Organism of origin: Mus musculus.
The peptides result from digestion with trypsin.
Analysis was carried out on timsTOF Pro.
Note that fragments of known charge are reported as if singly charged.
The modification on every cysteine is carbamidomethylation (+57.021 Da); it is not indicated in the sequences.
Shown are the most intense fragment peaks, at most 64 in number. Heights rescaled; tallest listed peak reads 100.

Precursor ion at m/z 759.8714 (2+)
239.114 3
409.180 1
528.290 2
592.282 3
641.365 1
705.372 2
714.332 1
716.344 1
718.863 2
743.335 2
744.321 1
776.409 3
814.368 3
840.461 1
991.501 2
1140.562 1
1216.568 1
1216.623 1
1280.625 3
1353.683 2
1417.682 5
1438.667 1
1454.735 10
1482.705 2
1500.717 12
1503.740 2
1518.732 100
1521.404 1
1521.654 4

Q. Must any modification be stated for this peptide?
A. Yes. Mods: oxidation on M13.

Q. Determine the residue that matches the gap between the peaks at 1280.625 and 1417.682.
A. The gap is 137.057, which matches histidine (H), residue mass 137.059.

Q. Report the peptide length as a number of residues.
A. The peptide has 14 residues.

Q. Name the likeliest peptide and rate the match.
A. THSTTSQAINVGM[+15.9949]R
Confidence in the match: 99%
Alternative assignments: nothing close

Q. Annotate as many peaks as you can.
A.
y5 592.282
y6 705.372
y7 776.409
y9 991.501
y12 1280.625
y13 1417.682
b2 239.114
b7 743.335
b8 814.368
b11 1140.562
y5-CH4SO 528.290
y12-CH4SO 1216.623
y13-CH4SO 1353.683
b4-H2O 409.180
precursor 1518.732

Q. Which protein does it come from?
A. Zinc phosphodiesterase ELAC protein 2 (Elac2, Q80Y81), residues 697 to 710.

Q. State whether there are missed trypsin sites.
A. Count: 0.

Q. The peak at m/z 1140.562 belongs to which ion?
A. m/z 1140.562 represents b11, namely the first 11 residues (THSTTSQAINV), charge 1+.